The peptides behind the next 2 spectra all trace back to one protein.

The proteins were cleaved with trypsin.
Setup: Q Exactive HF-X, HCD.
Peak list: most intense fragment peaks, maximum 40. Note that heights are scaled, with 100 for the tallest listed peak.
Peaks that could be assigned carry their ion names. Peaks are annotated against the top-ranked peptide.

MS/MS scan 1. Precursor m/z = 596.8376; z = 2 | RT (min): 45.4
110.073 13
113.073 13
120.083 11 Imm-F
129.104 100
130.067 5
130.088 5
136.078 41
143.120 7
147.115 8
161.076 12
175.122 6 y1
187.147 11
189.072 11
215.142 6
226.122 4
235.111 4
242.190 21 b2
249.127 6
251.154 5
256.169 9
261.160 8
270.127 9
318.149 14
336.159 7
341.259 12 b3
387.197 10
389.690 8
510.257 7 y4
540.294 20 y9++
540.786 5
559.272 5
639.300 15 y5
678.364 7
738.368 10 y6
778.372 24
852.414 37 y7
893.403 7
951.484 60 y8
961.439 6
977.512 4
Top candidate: LKVNVEMFGR
Conf.: firm

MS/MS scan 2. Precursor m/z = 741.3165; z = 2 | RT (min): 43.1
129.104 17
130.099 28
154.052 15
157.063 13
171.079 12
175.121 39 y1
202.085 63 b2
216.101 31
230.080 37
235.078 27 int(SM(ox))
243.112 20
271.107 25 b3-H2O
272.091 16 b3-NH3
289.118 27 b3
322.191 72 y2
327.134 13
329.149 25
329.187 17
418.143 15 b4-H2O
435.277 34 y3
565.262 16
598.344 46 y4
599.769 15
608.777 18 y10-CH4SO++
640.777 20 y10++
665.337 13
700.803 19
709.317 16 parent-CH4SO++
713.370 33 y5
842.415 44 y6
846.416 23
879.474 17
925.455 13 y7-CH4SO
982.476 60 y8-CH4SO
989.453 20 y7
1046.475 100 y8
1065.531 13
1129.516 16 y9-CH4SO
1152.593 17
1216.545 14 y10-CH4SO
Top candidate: SNSM(ox)GM(ox)EDYIFR
Conf.: firm

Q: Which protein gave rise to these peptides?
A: Transcription termination/antitermination protein NusG (nusG, A0AAW9JSK5, Carnobacterium maltaromaticum).

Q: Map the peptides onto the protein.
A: SNSMGMEDYIFR (31-42), LKVNVEMFGR (159-168).

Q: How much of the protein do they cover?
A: Out of 182 residues, 22; that is 12%.